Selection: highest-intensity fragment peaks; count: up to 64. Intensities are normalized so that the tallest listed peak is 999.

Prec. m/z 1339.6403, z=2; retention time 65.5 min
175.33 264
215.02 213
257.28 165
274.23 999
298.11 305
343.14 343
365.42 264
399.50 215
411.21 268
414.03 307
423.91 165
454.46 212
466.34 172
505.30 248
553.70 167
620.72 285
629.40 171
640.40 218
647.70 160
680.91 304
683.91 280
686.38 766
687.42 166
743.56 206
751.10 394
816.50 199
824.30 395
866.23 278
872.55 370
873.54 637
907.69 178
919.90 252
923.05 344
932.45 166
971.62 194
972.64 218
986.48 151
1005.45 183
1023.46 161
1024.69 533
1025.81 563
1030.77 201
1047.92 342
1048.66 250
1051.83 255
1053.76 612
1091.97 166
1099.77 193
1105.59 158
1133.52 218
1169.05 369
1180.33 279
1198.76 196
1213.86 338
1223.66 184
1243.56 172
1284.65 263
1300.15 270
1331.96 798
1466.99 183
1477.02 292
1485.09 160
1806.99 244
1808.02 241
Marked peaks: [(175.33, "y1 +R"), (274.23, "y2 +V"), (686.38, "y6"), (872.55, "y8 +GE"), (971.62, "y9 +V"), (1477.02, "y13"), (1169.05, "y20^2+"), (816.50, "b7"), (1806.99, "b15"), (257.28, "y2-NH3"), (932.45, "y16^2+ or b16^2+"), (1808.02, "b15 13C")]
Putative peptide: LLDEDTEEEKTYQLVGEPEADVR (0.99)
Elemental formula: C114H180N28O46
Theoretical neutral mass: 2677.2607 Da
Bond coverage: 8 of 22
Precursor neutral mass: 2677.266 Da

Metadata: The sample was taken from Methylorubrum extorquens PA1. The sample: strain: PA1; material: bacterial cells. Protease used: trypsin. For these measurements the instrument was Orbitrap Fusion and fragmentation was done by HCD. Fragment masses are of low resolution, good to about 0.5 m/z.